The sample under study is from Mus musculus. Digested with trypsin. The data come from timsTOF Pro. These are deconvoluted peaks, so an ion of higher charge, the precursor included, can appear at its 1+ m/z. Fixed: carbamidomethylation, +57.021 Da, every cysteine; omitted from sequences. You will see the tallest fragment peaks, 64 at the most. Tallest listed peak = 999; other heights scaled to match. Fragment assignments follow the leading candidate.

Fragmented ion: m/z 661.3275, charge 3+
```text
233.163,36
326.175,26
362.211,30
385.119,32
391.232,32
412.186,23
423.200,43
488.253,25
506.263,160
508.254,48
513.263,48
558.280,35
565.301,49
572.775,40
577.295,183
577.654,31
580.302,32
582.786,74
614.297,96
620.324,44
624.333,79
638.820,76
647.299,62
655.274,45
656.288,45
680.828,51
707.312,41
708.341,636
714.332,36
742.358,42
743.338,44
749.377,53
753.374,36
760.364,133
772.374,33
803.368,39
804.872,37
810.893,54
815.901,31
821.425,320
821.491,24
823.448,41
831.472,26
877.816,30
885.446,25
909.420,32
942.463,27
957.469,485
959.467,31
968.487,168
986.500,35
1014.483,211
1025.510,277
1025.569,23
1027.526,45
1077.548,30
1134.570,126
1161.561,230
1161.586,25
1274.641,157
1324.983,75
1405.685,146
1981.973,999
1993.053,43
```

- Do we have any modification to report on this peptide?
  Yep: hydroxyisobutyrylation on K7.

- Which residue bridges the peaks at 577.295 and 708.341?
  The step is 131.046; methionine (M) has residue mass 131.040 and matches it.

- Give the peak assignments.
  506.263 y4
577.295 y5
708.341 y6
821.425 y7
968.487 y8
1025.510 y9
513.263 y9++
620.324 y10++
815.901 y13++
614.297 b5
743.338 b6
957.469 b7
1014.483 b8
1161.561 b9
1274.641 b10
1405.685 b11
488.253 y4-H2O
749.377 y12-H2O++
572.775 b9-NH3++
909.420 b15-H2O++
986.500 a8
1981.973 precursor

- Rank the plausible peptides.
  IHTDFEK[hydroxyisobutyryl]GFIMAEVMK
Chance of being right: 90%

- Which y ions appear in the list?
  y4, y5, y6, y7, y8, y9, y10 and y13.